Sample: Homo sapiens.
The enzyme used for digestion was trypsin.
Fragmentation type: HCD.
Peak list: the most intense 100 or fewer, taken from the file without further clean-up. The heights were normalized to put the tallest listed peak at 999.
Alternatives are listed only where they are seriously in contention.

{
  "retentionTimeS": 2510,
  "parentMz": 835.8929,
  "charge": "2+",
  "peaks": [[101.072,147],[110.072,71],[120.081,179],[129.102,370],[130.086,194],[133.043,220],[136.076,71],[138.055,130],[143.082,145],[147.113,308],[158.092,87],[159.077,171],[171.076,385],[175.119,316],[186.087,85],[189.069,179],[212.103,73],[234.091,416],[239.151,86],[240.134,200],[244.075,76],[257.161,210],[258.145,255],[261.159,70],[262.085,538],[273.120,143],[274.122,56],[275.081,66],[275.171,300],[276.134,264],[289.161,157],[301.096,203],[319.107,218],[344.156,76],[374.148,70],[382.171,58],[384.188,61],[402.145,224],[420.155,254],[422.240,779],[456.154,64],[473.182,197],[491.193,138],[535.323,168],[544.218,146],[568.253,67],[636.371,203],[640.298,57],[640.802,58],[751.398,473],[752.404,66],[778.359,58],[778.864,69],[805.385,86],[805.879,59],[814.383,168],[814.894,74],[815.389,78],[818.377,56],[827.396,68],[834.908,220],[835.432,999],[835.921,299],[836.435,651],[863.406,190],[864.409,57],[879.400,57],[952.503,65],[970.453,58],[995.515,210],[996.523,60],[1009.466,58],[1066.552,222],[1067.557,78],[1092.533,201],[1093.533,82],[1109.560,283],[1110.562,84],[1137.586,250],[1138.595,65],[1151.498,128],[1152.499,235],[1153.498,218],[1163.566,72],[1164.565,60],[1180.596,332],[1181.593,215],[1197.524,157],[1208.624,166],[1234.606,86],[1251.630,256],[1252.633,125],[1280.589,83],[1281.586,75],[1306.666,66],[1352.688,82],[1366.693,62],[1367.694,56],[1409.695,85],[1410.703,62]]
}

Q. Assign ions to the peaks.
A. 422.240 -> y3 | 262.085 -> b2 | 751.398 -> y6 | 234.091 -> a2 | 129.102 -> y1-H2O | 1180.596 -> y10 | 147.113 -> y1 | 275.171 -> y2 | 1109.560 -> y9 | 276.134 -> int. FQ | 1251.630 -> y11 | 258.145 -> y2-NH3 | 420.155 -> b4 | 402.145 -> b4-H2O | 133.043 -> a1 | 319.107 -> b3 | 1181.593 -> y10 iso1 | 995.515 -> y8 | 257.161 -> y2-H2O | 636.371 -> y5 | 301.096 -> b3-H2O | 1092.533 -> y9-NH3 | 473.182 -> b5-H2O | 130.086 -> y1-NH3 | 120.081 -> immonium F | 159.077 -> int. TG | 535.323 -> y4 | 101.072 -> immonium Q | 544.218 -> b6-H2O | 143.082 -> int. AA | 273.120 -> int. R[Deamidated]D | 491.193 -> b5 | 1252.633 -> y11 iso1 | 158.092 -> int. AN-CO | 1234.606 -> y11-NH3 | 186.087 -> int. AN | 1409.695 -> y13 | 1110.562 -> y9 iso1 | 1352.688 -> y12 | 1093.533 -> y9-NH3 iso1 | 244.075 -> b2-H2O | 344.156 -> int. AANS | 1163.566 -> y10-NH3 | 261.159 -> int. IF | 752.404 -> y6 iso1 | 1410.703 -> y13 iso1 | 996.523 -> y8 iso1 | 1164.565 -> y10-NH3 iso1 | 274.122 -> int. R[Deamidated]D iso1

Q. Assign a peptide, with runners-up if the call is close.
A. C[Carbamidomethyl]TGTAANSR[Deamidated]DTIFQK
Chance of being right: 0.99

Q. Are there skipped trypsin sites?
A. None were missed.

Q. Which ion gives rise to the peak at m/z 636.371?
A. At m/z 636.371 the ion is y5, which denotes the last 5 residues (TIFQK), charge 1+.

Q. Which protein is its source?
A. Protein kinase C delta type (PRKCD, Q05655), residues 208 to 222.